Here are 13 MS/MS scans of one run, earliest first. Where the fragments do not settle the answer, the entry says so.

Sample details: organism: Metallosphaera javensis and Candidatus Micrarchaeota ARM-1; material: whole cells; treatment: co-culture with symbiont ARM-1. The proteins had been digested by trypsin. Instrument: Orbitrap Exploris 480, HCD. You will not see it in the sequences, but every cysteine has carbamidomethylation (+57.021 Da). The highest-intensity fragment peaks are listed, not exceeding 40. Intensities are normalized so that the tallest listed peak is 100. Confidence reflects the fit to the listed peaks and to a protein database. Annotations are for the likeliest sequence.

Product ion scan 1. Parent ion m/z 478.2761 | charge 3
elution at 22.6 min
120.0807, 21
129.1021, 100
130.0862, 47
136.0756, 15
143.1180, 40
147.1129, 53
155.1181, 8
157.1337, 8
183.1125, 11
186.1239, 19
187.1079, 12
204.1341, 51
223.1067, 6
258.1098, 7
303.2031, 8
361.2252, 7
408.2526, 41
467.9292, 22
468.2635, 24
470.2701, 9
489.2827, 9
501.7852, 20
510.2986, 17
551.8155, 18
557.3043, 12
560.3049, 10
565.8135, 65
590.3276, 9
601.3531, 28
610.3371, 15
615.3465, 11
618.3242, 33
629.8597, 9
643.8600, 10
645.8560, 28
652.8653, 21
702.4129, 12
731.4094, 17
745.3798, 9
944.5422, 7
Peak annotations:
- imm(F), 120.08
- y1-H2O, 129.10
- y1-NH3, 130.09
- y1, 147.11
- y2-H2O, 186.12
- y2-NH3, 187.11
- y2, 204.13
- int(QE), 258.11
- y3, 303.20
- b3, 361.23
- y7++, 408.25
- b4, 489.28
- b8++, 501.79
- b9-NH3++, 557.30
- y5, 560.30
- b9++, 565.81
- a5, 590.33
- y10++, 610.34
- b10++, 615.35
- b5, 618.32
- b11++, 643.86
- y11++, 645.86
- y6, 702.41
- b6, 731.41
- y8, 944.54
Assignment: K[Methyl]AFQELK[Methyl]EQVGK
Conf.: highly likely
Other contenders: -

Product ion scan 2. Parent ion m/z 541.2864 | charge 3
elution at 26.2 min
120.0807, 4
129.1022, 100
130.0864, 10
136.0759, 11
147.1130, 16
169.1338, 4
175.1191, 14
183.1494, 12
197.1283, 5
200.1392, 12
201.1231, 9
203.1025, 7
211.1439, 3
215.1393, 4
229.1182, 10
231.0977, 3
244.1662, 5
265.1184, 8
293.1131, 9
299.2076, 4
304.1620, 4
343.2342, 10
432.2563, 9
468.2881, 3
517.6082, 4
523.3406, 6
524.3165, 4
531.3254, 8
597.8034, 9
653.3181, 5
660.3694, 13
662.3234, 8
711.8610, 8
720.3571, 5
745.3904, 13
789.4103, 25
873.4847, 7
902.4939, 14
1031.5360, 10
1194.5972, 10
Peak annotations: no assignments
Assignment: unassigned

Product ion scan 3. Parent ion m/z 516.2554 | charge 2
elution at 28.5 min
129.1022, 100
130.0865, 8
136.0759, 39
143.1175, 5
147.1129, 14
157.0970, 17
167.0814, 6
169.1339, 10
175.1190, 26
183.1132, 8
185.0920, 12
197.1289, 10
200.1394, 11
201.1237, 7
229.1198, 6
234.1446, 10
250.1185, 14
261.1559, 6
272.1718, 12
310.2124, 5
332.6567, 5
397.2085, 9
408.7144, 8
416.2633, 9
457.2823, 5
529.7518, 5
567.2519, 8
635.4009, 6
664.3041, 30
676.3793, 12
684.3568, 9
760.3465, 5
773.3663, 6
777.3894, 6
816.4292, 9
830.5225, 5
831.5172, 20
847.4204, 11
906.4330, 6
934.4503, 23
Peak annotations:
- y1-H2O, 129.10
- y1-NH3, 130.09
- imm(Y), 136.08
- y1, 147.11
- a2, 157.10
- b2-H2O, 167.08
- b2, 185.09
- y2, 234.14
- y3, 397.21
- y6, 684.36
- y7, 847.42
- y8, 934.45
Assignment: PSYSSLYSK
Conf.: almost certain
Other contenders: -

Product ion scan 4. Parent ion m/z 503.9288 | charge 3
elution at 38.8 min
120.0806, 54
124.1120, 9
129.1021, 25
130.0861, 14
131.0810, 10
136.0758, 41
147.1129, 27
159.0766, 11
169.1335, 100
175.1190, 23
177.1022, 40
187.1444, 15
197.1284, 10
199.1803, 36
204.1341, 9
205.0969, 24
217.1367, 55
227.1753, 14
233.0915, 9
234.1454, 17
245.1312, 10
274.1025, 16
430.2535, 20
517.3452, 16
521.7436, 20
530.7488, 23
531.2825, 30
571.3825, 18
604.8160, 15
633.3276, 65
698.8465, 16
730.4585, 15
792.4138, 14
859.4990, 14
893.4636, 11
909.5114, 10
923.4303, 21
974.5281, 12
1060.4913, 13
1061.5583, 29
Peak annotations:
- imm(F), 120.08
- y1, 175.12
- int(GF-CO), 177.10
- int(GF), 205.10
- a2, 217.14
- b2, 245.13
- y7++, 430.25
- y4, 517.35
- y9++, 531.28
- y10++, 604.82
- y11++, 633.33
- y12++, 698.85
- y6, 730.46
- y7, 859.50
- y8, 974.53
- y9, 1061.56
Assignment: LMGFSDENVTK[Methyl]VR
Conf.: highly likely
Other contenders: -

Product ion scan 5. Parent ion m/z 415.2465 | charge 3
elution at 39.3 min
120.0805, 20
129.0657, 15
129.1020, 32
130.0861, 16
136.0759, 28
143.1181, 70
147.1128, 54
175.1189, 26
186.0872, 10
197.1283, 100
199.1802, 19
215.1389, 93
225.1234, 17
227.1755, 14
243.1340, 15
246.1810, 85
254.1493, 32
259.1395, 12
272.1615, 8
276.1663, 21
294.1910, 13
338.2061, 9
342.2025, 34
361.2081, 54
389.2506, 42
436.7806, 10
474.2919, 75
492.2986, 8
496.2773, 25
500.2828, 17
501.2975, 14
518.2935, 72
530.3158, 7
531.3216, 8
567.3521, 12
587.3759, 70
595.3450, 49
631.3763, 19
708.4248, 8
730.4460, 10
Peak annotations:
- y1, 175.12
- a2, 215.14
- b2-H2O, 225.12
- b2, 243.13
- y2-NH3, 259.14
- y2, 276.17
- int(VIE), 342.20
- y3, 389.25
- y7++, 436.78
- y8-H2O++, 492.30
- b4-H2O, 496.28
- y4-H2O, 500.28
- y4, 518.29
- b5-H2O, 595.35
- y5, 631.38
- b6-H2O, 708.42
- y6, 730.45
Assignment: ELEK[Methyl]VIELTR
Conf.: highly likely
Other contenders: -

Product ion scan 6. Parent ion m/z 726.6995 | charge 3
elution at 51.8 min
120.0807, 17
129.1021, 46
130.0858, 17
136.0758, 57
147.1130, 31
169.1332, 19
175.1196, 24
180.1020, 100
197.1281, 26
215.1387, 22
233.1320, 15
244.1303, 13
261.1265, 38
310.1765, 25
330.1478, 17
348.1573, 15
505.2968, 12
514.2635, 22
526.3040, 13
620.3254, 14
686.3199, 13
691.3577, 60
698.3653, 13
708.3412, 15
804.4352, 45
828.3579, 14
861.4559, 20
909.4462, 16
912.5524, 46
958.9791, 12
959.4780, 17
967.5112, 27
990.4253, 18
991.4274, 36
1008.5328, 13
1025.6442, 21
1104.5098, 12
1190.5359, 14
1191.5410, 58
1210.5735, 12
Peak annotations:
- y1-H2O, 129.10
- y1-NH3, 130.09
- imm(Y), 136.08
- y1, 147.11
- y5, 505.30
- y6, 620.33
- y7, 691.36
- b6, 804.44
- b7, 861.46
- y9, 967.51
- b10, 1210.57
Assignment: YREEIIGTTM[Oxidation]YIADASSIK with an M+1 precursor
Conf.: highly likely
Other contenders: -

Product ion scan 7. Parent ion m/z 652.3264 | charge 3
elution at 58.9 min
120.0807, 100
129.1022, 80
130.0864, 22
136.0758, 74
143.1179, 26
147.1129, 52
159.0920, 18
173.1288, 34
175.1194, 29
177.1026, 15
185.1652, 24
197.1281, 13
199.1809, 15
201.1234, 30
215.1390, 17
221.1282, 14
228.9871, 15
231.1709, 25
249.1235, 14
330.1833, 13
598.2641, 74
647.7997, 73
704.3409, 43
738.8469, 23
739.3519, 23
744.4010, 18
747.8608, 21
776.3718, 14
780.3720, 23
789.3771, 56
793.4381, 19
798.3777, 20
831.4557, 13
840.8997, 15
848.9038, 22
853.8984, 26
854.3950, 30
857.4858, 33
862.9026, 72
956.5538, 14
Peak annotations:
- imm(F), 120.08
- int(LS-CO), 173.13
- int(LS), 201.12
- y2, 231.17
- b9++, 598.26
- b10++, 647.80
- b11++, 704.34
- b12-H2O++, 738.85
- b12-NH3++, 739.35
- b12++, 747.86
- b13-H2O++, 789.38
- b13++, 798.38
- b14-H2O++, 853.90
- b14-NH3++, 854.40
- b14++, 862.90
Assignment: KFMEEMRND[Methyl]VLSTELV
Conf.: less likely
Other contenders: KFME[Methyl]EMRNDVLSTELV - less likely; KFMEE[Methyl]MRNDVLSTELV - less likely; K[Methyl]FMEEMRNDVLSTELV - less likely

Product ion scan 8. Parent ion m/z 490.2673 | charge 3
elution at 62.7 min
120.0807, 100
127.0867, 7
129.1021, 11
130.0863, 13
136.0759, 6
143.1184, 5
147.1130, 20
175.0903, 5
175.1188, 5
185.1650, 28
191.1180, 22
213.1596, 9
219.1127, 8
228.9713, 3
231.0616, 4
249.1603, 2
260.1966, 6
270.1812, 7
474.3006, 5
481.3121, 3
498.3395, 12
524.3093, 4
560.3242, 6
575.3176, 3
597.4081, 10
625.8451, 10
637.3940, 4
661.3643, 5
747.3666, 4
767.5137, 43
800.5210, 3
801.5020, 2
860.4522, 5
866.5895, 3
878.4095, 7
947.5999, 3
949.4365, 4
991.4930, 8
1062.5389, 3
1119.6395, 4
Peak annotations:
- imm(F), 120.08
- y1-H2O, 129.10
- y1-NH3, 130.09
- y1, 147.11
- a2, 191.12
- b2, 219.11
- y2, 260.20
- y8++, 474.30
- y10++, 560.32
- y11++, 625.85
- y12++, 661.36
- y7, 800.52
- y8, 947.60
- y10, 1119.64
Assignment: FAMGDFGK[Methyl]LDLIK
Conf.: about even
Other contenders: FAMGDFGKLD[Methyl]LIK - about even

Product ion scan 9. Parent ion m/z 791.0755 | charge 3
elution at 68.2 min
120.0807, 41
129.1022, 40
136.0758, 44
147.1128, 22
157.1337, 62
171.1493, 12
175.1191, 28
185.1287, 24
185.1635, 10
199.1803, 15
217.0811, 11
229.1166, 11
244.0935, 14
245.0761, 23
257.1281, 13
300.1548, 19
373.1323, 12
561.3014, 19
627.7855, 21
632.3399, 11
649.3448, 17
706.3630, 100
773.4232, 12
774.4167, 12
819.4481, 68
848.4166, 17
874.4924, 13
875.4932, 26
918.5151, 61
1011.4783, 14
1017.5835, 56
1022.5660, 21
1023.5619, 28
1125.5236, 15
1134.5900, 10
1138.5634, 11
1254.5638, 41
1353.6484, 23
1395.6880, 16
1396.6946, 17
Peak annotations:
- imm(F), 120.08
- y1-H2O, 129.10
- imm(Y), 136.08
- y1, 147.11
- b5, 561.30
- b11++, 627.79
- b6, 632.34
- b8, 848.42
- b9, 1011.48
- b10, 1125.52
- b11, 1254.56
Assignment: KDIGFASEYNEVIIVGN[Deamidated]NFIK
Conf.: about even
Other contenders: KDIGFASEYNEVIIVGNN[Deamidated]FIK - about even

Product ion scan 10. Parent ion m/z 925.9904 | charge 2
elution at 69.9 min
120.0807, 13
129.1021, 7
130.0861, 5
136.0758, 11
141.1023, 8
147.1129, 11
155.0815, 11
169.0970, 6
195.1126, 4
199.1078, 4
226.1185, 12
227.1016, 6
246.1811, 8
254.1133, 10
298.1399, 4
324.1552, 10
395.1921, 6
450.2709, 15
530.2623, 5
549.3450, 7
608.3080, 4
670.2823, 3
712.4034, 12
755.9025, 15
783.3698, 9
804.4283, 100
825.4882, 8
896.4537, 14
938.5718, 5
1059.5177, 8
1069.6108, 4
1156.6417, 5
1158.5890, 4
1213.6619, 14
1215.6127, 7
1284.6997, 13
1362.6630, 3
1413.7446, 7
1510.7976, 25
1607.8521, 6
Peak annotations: no assignments
Assignment: unknown

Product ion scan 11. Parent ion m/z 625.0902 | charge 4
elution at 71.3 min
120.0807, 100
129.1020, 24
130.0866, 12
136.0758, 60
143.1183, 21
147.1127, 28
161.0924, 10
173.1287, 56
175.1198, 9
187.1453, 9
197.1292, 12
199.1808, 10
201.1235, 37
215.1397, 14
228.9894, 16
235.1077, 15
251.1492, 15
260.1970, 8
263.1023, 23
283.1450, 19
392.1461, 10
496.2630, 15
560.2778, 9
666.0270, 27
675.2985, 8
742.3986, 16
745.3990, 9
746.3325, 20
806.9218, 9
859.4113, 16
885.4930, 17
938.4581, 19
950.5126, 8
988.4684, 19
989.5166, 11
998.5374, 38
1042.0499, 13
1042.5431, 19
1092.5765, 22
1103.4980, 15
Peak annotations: no assignments
Assignment: not identified

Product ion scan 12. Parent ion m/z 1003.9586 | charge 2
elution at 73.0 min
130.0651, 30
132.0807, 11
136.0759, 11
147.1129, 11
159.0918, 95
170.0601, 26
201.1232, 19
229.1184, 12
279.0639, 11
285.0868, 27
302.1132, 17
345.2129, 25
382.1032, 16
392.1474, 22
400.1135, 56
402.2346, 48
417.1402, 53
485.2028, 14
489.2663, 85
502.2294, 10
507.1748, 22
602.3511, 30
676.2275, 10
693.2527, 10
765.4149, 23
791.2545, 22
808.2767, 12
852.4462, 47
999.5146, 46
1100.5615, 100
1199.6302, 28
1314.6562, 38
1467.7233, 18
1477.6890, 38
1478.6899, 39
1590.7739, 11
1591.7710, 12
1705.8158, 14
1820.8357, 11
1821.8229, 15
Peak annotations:
- imm(Y), 136.08
- y1, 147.11
- imm(W), 159.09
- int(IS), 201.12
- int(DL), 229.12
- b2, 302.11
- y3, 345.21
- y4, 402.23
- b3, 417.14
- y5, 489.27
- y6, 602.35
- y7, 765.41
- y8, 852.45
- y9, 999.51
- y10, 1100.56
Assignment: WDDLM[Oxidation]DITFSYISGPTK with an M+2 precursor
Conf.: highly likely
Other contenders: -

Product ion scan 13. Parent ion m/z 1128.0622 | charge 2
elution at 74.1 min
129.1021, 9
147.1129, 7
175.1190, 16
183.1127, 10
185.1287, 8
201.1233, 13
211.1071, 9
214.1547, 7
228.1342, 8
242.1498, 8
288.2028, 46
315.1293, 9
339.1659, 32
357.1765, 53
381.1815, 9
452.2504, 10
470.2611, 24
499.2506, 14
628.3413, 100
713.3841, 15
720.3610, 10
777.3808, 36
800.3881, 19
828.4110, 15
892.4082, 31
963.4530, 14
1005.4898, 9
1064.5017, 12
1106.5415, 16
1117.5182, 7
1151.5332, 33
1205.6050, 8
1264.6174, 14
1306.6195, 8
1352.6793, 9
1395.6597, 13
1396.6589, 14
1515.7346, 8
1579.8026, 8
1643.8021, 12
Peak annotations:
- y1-H2O, 129.10
- y1, 147.11
- b2, 185.13
- int(IGA), 242.15
- int(ANE), 315.13
- int(NEI-H2O), 339.17
- int(NEI), 357.18
- y3, 381.18
- b5, 499.25
- y7-CH4SO, 713.38
- y6, 720.36
- y7, 777.38
- y8-CH4SO, 828.41
- y8, 892.41
- y9, 1005.49
- y10, 1106.54
- y11, 1205.61
- y12, 1352.68
- y13, 1515.73
- y15-CH4SO, 1579.80
- y15, 1643.80
Assignment: ALANEIGAYFVTIN[Deamidated]GPEIM[Oxidation]SK
Conf.: almost certain
Other contenders: -